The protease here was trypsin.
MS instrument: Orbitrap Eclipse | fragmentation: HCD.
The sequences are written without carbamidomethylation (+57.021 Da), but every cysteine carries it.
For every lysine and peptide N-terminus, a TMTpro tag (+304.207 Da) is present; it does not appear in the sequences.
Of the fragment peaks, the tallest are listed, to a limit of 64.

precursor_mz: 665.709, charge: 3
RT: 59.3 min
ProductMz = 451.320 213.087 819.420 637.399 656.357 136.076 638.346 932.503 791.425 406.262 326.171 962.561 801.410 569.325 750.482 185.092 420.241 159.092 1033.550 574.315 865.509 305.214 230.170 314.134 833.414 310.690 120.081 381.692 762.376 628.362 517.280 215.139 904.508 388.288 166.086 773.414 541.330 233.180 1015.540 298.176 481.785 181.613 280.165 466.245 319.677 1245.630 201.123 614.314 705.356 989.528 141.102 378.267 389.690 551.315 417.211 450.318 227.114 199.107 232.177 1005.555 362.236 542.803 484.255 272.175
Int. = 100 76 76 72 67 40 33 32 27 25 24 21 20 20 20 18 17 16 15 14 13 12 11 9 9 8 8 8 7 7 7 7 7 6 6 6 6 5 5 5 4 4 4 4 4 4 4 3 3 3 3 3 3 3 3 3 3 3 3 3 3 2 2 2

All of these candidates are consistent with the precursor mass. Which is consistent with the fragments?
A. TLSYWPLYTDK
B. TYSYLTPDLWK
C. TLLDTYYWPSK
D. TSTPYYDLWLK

TYSYLTPDLWK, candidate B. Ion matches (b and y): 2 for A, 13 for B, 3 for C and 4 for D.

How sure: confident, 99%
Marked peaks:
- 451.320: y1
- 213.087: int. PD
- 819.420: b4
- 637.399: y2
- 656.357: b3
- 136.076: Y immonium
- 638.346: b3-H2O
- 932.503: b5
- 791.425: a4
- 406.262: b1
- 326.171: int. PDL
- 962.561: y5
- 801.410: b4-H2O
- 569.325: b2
- 750.482: y3
- 185.092: int. PD-CO
- 159.092: W immonium
- 1033.550: b6
- 865.509: y4
- 305.214: cleaved tag
- 314.134: int. TPD
- 310.690: y2-NH3++
- 628.362: a3
- 215.139: int. LT
- 904.508: a5
- 541.330: a2
- 1015.540: b6-H2O
- 481.785: y5++
- 1245.630: b8
- 378.267: a1
- 551.315: b2-H2O
- 199.107: int. TP
- 1005.555: a6